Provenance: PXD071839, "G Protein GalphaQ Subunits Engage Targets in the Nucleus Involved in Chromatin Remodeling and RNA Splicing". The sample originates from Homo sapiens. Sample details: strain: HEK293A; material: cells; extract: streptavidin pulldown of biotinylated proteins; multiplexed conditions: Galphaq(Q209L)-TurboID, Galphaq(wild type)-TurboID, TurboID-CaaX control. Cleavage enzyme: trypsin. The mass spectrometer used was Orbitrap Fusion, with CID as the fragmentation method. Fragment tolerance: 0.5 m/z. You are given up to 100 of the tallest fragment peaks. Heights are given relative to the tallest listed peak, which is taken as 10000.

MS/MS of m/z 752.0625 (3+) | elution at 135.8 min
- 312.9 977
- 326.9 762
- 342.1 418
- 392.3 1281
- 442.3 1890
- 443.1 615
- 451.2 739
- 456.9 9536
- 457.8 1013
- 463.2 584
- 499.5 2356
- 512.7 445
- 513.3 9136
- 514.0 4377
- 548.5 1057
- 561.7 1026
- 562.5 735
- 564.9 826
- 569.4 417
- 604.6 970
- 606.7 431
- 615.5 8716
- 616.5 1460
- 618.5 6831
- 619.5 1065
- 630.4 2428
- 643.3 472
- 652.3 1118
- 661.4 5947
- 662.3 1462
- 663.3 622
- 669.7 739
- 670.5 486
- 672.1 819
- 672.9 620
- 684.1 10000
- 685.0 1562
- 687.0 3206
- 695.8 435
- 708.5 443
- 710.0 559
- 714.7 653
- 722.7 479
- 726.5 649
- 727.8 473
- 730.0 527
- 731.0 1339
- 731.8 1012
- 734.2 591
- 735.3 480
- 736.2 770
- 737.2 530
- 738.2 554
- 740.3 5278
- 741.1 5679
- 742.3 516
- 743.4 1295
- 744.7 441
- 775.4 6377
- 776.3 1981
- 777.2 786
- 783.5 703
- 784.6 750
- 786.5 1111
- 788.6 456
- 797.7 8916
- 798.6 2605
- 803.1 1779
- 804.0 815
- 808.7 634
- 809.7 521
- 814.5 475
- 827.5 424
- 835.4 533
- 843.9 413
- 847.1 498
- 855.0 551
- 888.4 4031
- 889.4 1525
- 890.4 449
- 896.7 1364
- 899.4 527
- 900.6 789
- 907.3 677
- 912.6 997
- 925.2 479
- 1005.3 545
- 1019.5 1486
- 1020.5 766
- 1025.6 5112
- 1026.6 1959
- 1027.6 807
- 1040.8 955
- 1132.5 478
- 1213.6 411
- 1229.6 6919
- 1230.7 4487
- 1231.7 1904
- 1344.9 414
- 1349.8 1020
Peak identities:
m/z 392.3: b4^2
m/z 442.3: b1
m/z 443.1: b1 M+1
m/z 456.9: b5^2
m/z 463.2: y4
m/z 513.3: b6^2
m/z 615.5: y11^2
m/z 618.5: b8^2
m/z 643.3: y6-H2O
m/z 652.3: b3
m/z 661.4: y6
m/z 662.3: y6 M+1
m/z 672.1: y12^2
m/z 684.1: b9^2
m/z 740.3: b10^2
m/z 775.4: y7
m/z 776.3: y7 M+1
m/z 783.5: b4
m/z 797.7: b11^2
m/z 888.4: y8
m/z 889.4: y8 M+1
m/z 896.7: b13^2
m/z 912.6: b5
m/z 1019.5: y9
m/z 1020.5: y9 M+1
m/z 1025.6: b6
m/z 1026.6: b6 M+1
m/z 1040.8: b16^2
m/z 1132.5: y10
m/z 1229.6: y11
m/z 1230.7: y11 M+1
Assignment: (+304.21)-HPLMELPLMINPTGC(+57.02)AR (very high, 99%)
Theoretical neutral mass: 2253.1757 Da
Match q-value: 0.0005
Protein match: Histone-lysine N-methyltransferase 2D (KMT2D, O14686)
Measured neutral mass: 2253.166 Da
Residues the ladder does not order: P2-L3, P12-T13, G14-A16